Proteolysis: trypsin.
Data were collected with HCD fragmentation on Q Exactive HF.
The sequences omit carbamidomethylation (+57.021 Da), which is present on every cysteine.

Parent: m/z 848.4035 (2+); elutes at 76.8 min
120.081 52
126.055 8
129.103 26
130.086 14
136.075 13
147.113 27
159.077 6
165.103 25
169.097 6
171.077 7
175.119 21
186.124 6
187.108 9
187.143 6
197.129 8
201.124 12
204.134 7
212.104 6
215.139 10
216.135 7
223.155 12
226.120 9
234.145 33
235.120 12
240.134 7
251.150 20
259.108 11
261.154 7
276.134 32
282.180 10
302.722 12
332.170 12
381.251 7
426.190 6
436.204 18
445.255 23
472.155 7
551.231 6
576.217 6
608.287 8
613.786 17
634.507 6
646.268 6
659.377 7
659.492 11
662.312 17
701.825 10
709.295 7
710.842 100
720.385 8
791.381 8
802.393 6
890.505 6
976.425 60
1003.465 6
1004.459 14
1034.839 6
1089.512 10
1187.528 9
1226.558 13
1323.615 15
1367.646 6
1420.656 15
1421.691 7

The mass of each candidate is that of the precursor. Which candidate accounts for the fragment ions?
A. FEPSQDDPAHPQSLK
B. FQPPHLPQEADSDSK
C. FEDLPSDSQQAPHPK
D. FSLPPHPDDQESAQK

Candidate B. b and y ions matched in the spectrum: 1 for A, 14 for B, 1 for C and 1 for D.

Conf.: almost certain, 99%
Matched peaks:
Imm-F	120.081
y1-H2O	129.103
y1-NH3	130.086
y1	147.113
y2-H2O	216.135
int. HL-CO	223.155
int. QP	226.120
y2	234.145
int. PH	235.120
int. HL	251.150
b2-NH3	259.108
b2	276.134
int. PPH	332.170
y4	436.204
int. PPHL	445.255
y5	551.231
y11++	613.786
y12++	662.312
y13-H2O++	701.825
y13++	710.842
b6	720.385
y9	976.425
y10	1089.512
y11	1226.558
y12	1323.615
y13	1420.656